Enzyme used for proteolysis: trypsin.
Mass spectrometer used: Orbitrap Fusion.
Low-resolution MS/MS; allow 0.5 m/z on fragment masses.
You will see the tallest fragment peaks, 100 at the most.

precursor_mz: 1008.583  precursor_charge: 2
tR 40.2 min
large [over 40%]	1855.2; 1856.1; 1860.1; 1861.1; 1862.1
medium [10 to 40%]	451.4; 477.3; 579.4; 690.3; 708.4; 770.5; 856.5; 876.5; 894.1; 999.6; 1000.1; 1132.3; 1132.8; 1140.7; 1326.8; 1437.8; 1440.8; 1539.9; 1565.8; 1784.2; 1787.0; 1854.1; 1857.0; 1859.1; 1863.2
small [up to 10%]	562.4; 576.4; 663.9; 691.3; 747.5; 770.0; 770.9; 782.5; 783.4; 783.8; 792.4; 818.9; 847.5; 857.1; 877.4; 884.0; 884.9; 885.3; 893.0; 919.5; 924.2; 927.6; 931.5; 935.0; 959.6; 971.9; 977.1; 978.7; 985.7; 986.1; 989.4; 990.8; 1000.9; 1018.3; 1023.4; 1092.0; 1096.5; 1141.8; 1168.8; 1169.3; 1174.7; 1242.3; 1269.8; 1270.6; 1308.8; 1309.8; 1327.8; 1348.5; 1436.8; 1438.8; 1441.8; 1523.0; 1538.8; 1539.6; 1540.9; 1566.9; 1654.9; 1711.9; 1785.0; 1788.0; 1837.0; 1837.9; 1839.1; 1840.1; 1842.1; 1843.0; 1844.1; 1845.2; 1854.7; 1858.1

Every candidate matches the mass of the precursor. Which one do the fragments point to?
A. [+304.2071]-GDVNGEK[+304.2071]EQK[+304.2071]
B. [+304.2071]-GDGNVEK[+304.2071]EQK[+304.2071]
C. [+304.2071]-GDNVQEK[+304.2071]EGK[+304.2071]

Answer A: [+304.2071]-GDVNGEK[+304.2071]EQK[+304.2071].

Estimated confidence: 0.99
Ion assignments: 451.4 [y1], 477.3 [b2], 562.4 [y2-NH3], 576.4 [b3], 579.4 [y2], 663.9 [y6++], 690.3 [b4], 708.4 [y3], 747.5 [b5], 770.5 [y8++], 876.5 [b6], 877.4 [b6 13C], 999.6 [precursor-H2O++], 1140.7 [y4], 1141.8 [y4 13C], 1269.8 [y5], 1308.8 [b7 or y6-H2O], 1326.8 [y6], 1327.8 [y6 13C], 1437.8 [b8], 1438.8 [b8 13C], 1440.8 [y7], 1441.8 [y7 13C], 1523.0 [y8-NH3], 1539.9 [y8], 1540.9 [y8 13C], 1565.8 [b9], 1566.9 [b9 13C], 1654.9 [y9]